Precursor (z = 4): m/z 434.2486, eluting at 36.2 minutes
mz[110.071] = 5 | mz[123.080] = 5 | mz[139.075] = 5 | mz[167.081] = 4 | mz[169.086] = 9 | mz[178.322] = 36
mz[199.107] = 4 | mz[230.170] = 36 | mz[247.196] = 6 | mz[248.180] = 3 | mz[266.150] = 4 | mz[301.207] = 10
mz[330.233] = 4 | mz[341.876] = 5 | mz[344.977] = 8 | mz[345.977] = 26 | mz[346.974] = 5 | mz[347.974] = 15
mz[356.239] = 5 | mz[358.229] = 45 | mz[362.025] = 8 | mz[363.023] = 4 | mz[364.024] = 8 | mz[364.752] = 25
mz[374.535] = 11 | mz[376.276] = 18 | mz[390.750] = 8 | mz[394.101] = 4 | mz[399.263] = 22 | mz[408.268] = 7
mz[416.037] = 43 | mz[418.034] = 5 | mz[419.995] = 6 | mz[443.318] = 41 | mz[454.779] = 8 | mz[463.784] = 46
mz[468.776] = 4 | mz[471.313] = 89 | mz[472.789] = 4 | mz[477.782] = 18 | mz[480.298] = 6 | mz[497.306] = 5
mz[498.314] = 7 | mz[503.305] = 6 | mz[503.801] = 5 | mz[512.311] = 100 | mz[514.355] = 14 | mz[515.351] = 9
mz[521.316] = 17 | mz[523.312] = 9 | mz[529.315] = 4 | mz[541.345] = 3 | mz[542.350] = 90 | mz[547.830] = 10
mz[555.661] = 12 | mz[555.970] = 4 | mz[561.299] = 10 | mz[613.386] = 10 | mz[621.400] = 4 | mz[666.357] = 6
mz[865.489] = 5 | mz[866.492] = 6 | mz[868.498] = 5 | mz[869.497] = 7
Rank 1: [TMT6plex]-AGLAAPES[Phospho]PVRK[TMT6plex] (very high)
Mods: a TMT 6/10/11-plex tag on the N-terminus, phosphorylation on S8 and a TMT 6/10/11-plex tag on K12 | Molecular formula: C68[13C]8H131N18[15N]2O23P | Explained intensity: 61% | Bonds covered: 7 of 11 | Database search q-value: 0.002 | Species: Mus musculus | Residues whose order the peaks leave open: P6-S8, P9-R11
Annotation:
230.170	tag ion
301.207	b1
330.233	a2
356.239	y4-NH3++
358.229	b2
364.752	y4++
374.535	y7+++
376.276	y1
394.101	internal-PES[Phospho]
399.263	y5-H3PO4++
443.318	a3
463.784	y6-H3PO4++
471.313	b3
512.311	y7-H3PO4++
514.355	a4
515.351	y2-NH3
542.350	b4
547.830	y8-H3PO4++
561.299	y7++
613.386	b5

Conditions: Species of origin: Mus musculus. Recorded for this sample: strain: C57BL/6J; material: quadriceps muscle; extract: TiO2 phosphopeptide enrichment (acetyl-lysine flow-through); sex: male; mixed groups: young, aged, aged + Corylin, pooled reference. Cleavage enzyme: trypsin. Acquisition was done on Orbitrap Fusion Lumos.